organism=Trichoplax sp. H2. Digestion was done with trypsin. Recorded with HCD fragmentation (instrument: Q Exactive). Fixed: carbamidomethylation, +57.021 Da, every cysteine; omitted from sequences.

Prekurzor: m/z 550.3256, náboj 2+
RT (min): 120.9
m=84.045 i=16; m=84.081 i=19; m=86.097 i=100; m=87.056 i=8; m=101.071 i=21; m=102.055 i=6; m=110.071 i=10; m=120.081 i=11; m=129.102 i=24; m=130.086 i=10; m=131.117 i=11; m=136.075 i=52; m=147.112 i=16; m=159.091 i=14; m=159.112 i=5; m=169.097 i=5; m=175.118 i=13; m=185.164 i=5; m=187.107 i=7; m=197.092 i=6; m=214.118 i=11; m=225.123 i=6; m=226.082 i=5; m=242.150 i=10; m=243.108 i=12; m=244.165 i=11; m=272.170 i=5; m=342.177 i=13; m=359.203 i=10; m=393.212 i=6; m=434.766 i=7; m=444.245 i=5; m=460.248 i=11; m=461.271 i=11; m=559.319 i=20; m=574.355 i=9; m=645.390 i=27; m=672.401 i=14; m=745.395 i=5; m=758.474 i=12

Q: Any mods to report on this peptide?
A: No, nothing to report.

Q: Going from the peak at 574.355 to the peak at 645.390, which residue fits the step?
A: The residue matching the gap of 71.035 is alanine (A), residue mass 71.037.

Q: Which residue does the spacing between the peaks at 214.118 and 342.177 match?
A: The gap amounts to 128.059; the matching residue is glutamine (Q) at residue mass 128.059.

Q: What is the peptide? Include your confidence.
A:
- VNQLAISNIK (almost certain)

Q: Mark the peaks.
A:
mz,ion
84.045,Imm-Q-NH3
84.081,Imm-K-NH3
86.097,Imm-L/I
87.056,Imm-N
101.071,Imm-Q
129.102,y1-H2O
130.086,y1-NH3
147.112,y1
197.092,b2-NH3
214.118,b2
342.177,b3
434.766,y8-H2O^2
444.245,y4-NH3
461.271,y4
574.355,y5
645.390,y6
758.474,y7
Another precursor seems to contribute: IQQQTNTYIVTPSR (3+, m/z 550.29): y1 175.118, b2 242.150, y3 359.203, y4 460.248, y5 559.319, y6 672.401